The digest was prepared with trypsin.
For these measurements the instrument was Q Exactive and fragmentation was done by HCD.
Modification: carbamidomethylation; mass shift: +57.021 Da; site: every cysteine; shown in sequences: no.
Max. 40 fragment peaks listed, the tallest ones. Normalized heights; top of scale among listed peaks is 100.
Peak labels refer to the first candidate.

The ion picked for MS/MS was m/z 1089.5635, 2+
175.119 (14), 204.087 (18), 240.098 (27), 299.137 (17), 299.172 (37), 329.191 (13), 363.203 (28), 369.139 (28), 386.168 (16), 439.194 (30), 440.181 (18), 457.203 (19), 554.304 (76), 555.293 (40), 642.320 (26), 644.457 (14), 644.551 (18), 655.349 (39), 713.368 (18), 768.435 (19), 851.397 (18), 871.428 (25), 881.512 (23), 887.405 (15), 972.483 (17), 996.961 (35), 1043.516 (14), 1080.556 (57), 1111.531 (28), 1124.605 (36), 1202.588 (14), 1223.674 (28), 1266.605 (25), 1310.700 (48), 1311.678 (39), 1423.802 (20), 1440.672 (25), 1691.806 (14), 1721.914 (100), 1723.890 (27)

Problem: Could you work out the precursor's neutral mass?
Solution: 2177.112 Da, from (m/z − 1.00728) × 2.

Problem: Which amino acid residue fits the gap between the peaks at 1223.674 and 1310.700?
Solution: Taking the difference yields 87.026, in agreement with serine (S), residue mass 87.032.

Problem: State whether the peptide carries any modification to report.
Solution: No modification to report.

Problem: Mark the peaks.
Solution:
y1: 175.12
b2-NH3: 240.10
PSN internal: 299.14
y3: 329.19
b3-NH3: 369.14
b3: 386.17
b4-H2O: 439.19
b4-NH3: 440.18
b4: 457.20
y5: 554.30
y6: 655.35
y7: 768.44
b8-NH3: 851.40
y8: 881.51
p-H2O++: 1080.56
y10: 1124.61
y11: 1223.67
y12: 1310.70
y13: 1423.80
y16: 1721.91

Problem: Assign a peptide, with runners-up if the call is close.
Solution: QQEAPSNLSVNELLTPQGPR
Probability correct: 99%

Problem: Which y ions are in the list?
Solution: y1, y3, y5, y6, y7, y8, y10, y11, y12, y13 and y16.

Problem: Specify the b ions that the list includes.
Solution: b3 and b4.

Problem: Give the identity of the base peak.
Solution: The peak at m/z 1721.914 is y16: the last 16 residues (PSNLSVNELLTPQGPR), charge 1+.